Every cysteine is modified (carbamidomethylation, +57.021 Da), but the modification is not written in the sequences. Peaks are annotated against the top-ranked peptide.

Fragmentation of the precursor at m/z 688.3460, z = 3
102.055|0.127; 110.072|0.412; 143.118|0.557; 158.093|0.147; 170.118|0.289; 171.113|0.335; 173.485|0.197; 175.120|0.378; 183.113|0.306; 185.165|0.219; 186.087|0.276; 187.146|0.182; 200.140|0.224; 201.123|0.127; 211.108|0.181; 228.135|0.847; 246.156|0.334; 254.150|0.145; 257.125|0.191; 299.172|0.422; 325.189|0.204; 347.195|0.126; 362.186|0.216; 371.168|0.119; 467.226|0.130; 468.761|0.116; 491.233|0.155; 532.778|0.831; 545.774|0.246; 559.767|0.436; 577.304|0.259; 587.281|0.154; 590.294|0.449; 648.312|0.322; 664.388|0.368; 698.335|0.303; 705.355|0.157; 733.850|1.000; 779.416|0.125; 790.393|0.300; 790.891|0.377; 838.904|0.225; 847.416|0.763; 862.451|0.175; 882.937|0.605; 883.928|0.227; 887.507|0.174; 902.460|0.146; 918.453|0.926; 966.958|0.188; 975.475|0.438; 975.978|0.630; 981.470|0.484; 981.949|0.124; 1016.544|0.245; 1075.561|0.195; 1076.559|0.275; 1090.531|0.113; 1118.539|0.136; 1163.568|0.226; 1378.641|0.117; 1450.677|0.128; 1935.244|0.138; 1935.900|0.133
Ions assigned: y(1) +R 175.120, y(5) 664.388, y(6) +D 779.416, y(8)²⁺ +ER 532.778, y(9)²⁺ +D 590.294, y(11)²⁺ +TD 698.335, y(12)²⁺ +A 733.850, y(13)²⁺ +I 790.393, y(14)²⁺ +N 847.416, y(15)²⁺ +A 882.937, y(16)²⁺ +A 918.453, y(17)²⁺ +N 975.475, b(2) +IN 228.135, b(3) +A 299.172, y(1)-NH3 158.093, y(11)-NH3 1378.641, y(14)-NH3²⁺ 838.904, y(17)-NH3²⁺ 966.958, b(2)-NH3 211.108, b(5)-NH3 467.226, b(10)-H2O 981.470, a(2) 200.140, int. NA 186.087, int. NAA 257.125, int. NAAN 371.168, E immonium 102.055, y(13)²⁺ M+1 790.891, y(17)²⁺ M+1 975.978
ID: INAANIATDDERDK(+86.04)FAGR, good, 85%; or none of these, speculative, 15%
Molecular formula: C86H139N27O32; Calculated mass: 2062.0079 Da; Precursor mass error: +4.0 ppm; Share of listed intensity explained: 58%; Bonds covered: 12 of 17; From protein: Sodium/potassium-transporting ATPase subunit beta-2 (Atp1b2, P14231); Protein positions: 263-280; Species: Mus musculus; Precursor neutral mass: 2062.016 Da; Stretches of unproven order: T8-D9, E11-R12, K14-G17

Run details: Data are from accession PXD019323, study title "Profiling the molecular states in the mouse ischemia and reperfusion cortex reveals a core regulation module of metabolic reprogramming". Organism: Mus musculus. Proteins were digested with trypsin. MS/MS on Q Exactive Plus, fragmentation by HCD.